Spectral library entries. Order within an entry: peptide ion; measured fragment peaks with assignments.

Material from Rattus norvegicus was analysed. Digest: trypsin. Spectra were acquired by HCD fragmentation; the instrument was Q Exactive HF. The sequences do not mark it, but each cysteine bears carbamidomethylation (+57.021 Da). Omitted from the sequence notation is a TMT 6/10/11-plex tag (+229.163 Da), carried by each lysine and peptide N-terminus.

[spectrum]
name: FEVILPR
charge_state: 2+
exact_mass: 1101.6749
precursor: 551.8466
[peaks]
#1 102.055=12 <immonium E>
#2 110.072=14
#3 112.087=20 <immonium R-17>
#4 116.071=8
#5 120.081=43 <immonium F>
#6 136.076=21
#7 158.093=17 <y1-17>
#8 175.119=100 <y1>
#9 197.129=8
#10 215.139=16
#11 230.170=82 <tag ion>
#12 251.103=7
#13 255.145=38 <y2-17>
#14 272.172=13 <y2>
#15 315.260=26
#16 342.251=11
#17 343.255=73
#18 376.276=40
#19 377.179=8
#20 377.238=9 <b1>
#21 447.314=10
#22 478.226=15
#23 490.323=32
#24 506.281=19 <b2>
#25 517.238=8
#26 518.349=12
#27 531.328=8
#28 532.368=13
#29 535.247=28
#30 545.314=9
#31 545.618=7
#32 545.812=31
#33 547.297=7
#34 554.351=51
#35 560.363=8
#36 573.359=10
#37 591.372=21
#38 597.410=13 <y5>
#39 605.351=37 <b3>
#40 633.415=12
#41 634.332=31
#42 639.441=22
#43 666.436=13
#44 667.435=48
#45 682.317=9
#46 692.300=21
#47 705.418=14
#48 706.411=10
#49 718.434=44 <b4>
#50 726.452=11 <y6>
#51 730.310=10
#52 748.319=21
#53 749.353=34
#54 774.439=11
#55 792.444=9
#56 831.522=25 <b5>
#57 860.389=9
#58 861.538=8
#59 873.519=12
#60 878.405=47
#61 944.560=13
#62 945.558=37
#63 948.572=24
#64 991.489=12
Confidence in the match: 0.98

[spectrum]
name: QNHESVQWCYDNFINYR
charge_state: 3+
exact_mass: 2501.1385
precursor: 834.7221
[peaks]
#1 101.071=21 <immonium Q>
#2 102.056=9 <immonium E>
#3 110.072=32 <immonium H>
#4 133.043=10 <immonium C(cam)>
#5 136.076=13 <immonium Y>
#6 159.092=35 <immonium W>
#7 175.119=38 <y1>
#8 230.170=27 <tag ion>
#9 248.182=9
#10 291.171=27
#11 304.301=11
#12 305.170=28 <b3^2>
#13 338.183=15 <y2>
#14 355.695=14
#15 356.158=9
#16 369.690=75 <b4^2>
#17 376.278=20
#18 404.201=70 <b5-18^2>
#19 413.207=100 <b5^2>
#20 439.742=15
#21 448.746=25
#22 452.227=23 <y3>
#23 453.735=52 <b6-18^2>
#24 462.742=31 <b6^2>
#25 471.255=24
#26 472.271=23 <b2>
#27 512.774=17
#28 516.313=25
#29 526.771=91 <b7^2>
#30 565.310=26 <y4>
#31 565.847=13
#32 597.302=9
#33 597.811=15
#34 609.332=31 <b3>
#35 619.815=12 <b8^2>
#36 642.424=18
#37 643.420=24
#38 647.380=15
#39 699.822=16 <b9^2>
#40 711.390=11
#41 711.896=38
#42 712.392=39
#43 721.414=14
#44 725.380=21
#45 738.373=28 <b4>
#46 759.438=17
#47 768.437=16
#48 807.435=11
#49 816.470=13
#50 825.411=33 <b5>
#51 825.942=12
#52 826.421=70 <y6>
#53 896.478=12 <a6>
#54 924.470=40 <b6>
#55 925.487=17
#56 931.542=9
#57 941.451=49 <y7>
#58 1052.537=31 <b7>
#59 1104.513=75 <y8>
#60 1264.546=68 <y9>
#61 1312.714=17
#62 1450.621=49 <y10>
#63 1561.662=11 <y11-17>
#64 1578.693=14 <y11>
Confidence in the match: 0.99